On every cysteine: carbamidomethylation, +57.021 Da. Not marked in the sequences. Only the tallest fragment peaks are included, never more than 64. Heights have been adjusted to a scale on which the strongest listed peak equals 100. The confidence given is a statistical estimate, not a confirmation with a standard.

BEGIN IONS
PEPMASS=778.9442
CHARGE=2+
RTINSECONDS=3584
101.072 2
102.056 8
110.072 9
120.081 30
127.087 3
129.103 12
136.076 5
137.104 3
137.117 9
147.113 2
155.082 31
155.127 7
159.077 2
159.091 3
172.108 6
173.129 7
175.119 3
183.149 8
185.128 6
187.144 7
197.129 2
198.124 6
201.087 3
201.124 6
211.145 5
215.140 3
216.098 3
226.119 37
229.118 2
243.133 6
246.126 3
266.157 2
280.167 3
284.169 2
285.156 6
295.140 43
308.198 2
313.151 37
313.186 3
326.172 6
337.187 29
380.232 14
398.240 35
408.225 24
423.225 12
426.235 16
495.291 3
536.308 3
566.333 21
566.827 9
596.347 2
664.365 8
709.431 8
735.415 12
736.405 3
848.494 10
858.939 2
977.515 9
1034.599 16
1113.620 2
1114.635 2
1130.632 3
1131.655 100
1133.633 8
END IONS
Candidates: none found
Precursor neutral mass: 1555.874 Da

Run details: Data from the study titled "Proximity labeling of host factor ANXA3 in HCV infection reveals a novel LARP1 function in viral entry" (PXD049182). Sample details: organism: Homo sapiens; hepatitis C virus; strain: Huh7.5; material: cell lysate streptavidin pull-down; extract: biotinylated proteins, streptavidin enrichment, in-gel trypsin digest. The protease used was trypsin. Instrument: Q Exactive; fragmentation: HCD.